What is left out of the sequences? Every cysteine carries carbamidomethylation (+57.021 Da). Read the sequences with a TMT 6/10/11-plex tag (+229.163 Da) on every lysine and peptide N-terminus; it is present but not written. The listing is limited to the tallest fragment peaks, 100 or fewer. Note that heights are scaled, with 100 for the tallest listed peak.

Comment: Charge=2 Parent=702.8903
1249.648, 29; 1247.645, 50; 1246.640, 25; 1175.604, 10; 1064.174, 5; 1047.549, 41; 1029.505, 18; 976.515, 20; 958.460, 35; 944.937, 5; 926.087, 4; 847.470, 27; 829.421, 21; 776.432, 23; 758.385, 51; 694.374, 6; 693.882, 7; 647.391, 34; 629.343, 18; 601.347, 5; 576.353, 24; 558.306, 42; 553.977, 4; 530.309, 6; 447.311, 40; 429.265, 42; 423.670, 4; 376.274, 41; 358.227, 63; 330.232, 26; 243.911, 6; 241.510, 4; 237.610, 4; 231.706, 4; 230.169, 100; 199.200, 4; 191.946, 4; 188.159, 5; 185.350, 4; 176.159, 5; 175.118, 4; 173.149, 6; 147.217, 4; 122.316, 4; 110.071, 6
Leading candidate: QAEAEAEAK (99%)
Modifications: only the fixed ones
Molecular formula: C54[13C]8H103N13[15N]2O21
Calculated monoisotopic mass: 1403.7662 Da
Precursor error: -0.1 ppm
Backbone bonds with an ion: 8 of 8
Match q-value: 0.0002
Taxon: Chlamydomonas reinhardtii
Observed mass: 1403.766 Da
Annotation: 230.169 tag ion, 358.227 b1, 758.385 b5, 558.306 b3, 429.265 b2, 376.274 y1, 1047.549 y8, 447.311 y2, 958.460 b7, 647.391 y4, 847.470 y6, 330.232 a1, 576.353 y3, 776.432 y5, 829.421 b6, 976.515 y7, 629.343 b4, 1029.505 b8, 693.882 precursor-H2O++, 530.309 a3, 694.374 precursor-NH3++, 601.347 a4

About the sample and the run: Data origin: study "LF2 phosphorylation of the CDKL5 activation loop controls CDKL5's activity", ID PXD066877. organism=Chlamydomonas reinhardtii. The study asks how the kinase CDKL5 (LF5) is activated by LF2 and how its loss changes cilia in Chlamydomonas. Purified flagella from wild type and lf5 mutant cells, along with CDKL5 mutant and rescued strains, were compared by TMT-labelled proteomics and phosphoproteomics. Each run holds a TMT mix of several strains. Experimental condition: method: TMT 6-plex, Q Exactive Plus. The proteins were cleaved with trypsin. Fragmentation = HCD.